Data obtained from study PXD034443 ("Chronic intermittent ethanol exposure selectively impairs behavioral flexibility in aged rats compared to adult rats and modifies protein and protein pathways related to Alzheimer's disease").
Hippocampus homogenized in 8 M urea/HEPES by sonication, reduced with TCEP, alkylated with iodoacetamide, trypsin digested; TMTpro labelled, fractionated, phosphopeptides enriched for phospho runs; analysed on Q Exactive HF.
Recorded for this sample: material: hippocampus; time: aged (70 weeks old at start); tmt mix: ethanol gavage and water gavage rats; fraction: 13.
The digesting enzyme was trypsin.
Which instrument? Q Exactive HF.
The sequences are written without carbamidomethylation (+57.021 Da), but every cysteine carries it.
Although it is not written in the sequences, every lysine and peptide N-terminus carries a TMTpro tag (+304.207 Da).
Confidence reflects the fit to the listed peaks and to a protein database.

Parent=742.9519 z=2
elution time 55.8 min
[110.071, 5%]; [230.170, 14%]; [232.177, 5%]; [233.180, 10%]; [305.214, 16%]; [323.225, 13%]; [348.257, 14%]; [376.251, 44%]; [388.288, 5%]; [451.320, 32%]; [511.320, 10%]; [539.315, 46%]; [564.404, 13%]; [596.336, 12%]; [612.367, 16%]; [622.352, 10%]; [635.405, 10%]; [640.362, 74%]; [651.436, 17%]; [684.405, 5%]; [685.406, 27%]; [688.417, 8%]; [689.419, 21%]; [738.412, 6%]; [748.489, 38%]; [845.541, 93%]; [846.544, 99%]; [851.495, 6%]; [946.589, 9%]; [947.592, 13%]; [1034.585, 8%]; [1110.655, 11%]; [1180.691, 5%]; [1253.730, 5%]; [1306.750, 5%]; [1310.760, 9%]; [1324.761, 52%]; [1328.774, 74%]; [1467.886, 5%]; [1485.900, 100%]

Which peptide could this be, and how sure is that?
{"AYTPPSLK": "99%"}

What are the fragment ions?
305.214 [tag ion]; 348.257 [a1]; 376.251 [b1]; 451.320 [y1]; 511.320 [a2]; 539.315 [b2]; 564.404 [y2]; 612.367 [a3]; 622.352 [b3-H2O]; 640.362 [b3]; 651.436 [y3]; 748.489 [y4]; 845.541 [y5]; 846.544 [y5 isotope]; 946.589 [y6]; 1034.585 [b7]

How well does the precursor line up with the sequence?
Theoretical m/z = 742.9521, thus error = -0.2 ppm.

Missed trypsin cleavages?
No missed cleavages.

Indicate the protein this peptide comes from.
Protein phosphatase 1 regulatory subunit 1B (Ppp1r1b, Q6J4I0), residues 73 to 80.

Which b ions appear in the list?
b1, b2, b3 and b7.